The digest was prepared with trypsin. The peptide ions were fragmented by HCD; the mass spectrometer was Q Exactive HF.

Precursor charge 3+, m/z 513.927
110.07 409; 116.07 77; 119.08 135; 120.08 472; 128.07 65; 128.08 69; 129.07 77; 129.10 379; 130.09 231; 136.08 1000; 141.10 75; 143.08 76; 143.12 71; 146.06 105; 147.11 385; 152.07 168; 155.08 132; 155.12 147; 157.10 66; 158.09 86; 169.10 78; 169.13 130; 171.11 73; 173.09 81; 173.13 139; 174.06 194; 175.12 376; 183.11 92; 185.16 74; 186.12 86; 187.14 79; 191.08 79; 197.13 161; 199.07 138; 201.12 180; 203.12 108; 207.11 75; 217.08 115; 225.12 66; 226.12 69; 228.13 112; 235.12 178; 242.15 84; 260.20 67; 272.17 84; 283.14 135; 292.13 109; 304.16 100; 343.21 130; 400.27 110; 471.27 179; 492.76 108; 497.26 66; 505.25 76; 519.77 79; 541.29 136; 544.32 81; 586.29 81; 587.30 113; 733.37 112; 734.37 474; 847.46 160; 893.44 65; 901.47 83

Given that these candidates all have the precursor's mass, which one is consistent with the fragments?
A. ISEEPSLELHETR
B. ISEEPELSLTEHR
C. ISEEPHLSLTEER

C fits best.

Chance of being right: 0.99
Identified fragments: 110.07 immonium H, 158.09 y(1)-NH3, 173.13 a(2), 175.12 y(1), 183.11 b(2)-H2O, 201.12 b(2), 304.16 y(2), 492.76 y(8)²⁺, 541.29 y(9)²⁺, 734.37 y(6), 847.46 y(7), 893.44 b(8)